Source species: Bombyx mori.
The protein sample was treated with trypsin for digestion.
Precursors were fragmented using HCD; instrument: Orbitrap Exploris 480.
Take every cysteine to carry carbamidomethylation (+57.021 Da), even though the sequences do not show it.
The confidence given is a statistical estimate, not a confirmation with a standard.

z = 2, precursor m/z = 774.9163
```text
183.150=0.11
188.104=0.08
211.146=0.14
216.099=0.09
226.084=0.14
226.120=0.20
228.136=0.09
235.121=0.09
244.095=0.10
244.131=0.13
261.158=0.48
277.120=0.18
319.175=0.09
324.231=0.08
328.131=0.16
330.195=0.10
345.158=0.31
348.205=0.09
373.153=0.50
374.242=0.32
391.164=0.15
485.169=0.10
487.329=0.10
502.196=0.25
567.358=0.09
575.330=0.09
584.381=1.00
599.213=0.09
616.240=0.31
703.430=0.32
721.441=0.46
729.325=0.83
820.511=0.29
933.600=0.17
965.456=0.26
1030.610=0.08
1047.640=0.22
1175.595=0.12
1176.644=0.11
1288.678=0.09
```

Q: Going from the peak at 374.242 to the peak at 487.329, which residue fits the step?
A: The gap is 113.087, which matches leucine or isoleucine (L/I), residue mass 113.084.

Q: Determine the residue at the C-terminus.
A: Lysine, i.e. K.

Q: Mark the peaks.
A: 261.158 is y2 +NK, 374.242 is y3 +L, 487.329 is y4 +I, 584.381 is y5 +P, 721.441 is y6 +H, 820.511 is y7 +V, 933.600 is y8 +L, 1047.640 is y9 +N, 226.084 is b2 +[-17.0265]-QN, 373.153 is b3 +F, 502.196 is b4 +E, 616.240 is b5 +N, 729.325 is b6 +L, 965.456 is b8 +VH, 1175.595 is b10 +PI, 1288.678 is b11 +L, 244.131 is y2-NH3, 567.358 is y5-NH3, 1030.610 is y9-NH3, 485.169 is b4-NH3, 599.213 is b5-NH3, 345.158 is a3, 183.150 is PI-CO internal, 211.146 is PI internal, 216.099 is EN-CO internal, 228.136 is NL internal, 235.121 is HP internal, 244.095 is EN internal, 277.120 is FE internal, 324.231 is PIL internal, 348.205 is HPI internal, 391.164 is NFE internal

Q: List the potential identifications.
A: {"[-17.0265]-QNFENLVHPILNK": 0.99}

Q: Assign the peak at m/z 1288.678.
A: You are looking at b11 at m/z 1288.678, which corresponds to the first 11 residues (QNFENLVHPIL), charge 1+.

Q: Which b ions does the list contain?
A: b2, b3, b4, b5, b6, b8, b10 and b11.

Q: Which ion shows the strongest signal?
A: Peak m/z 584.381 -> y5: the last 5 residues (PILNK), charge 1+.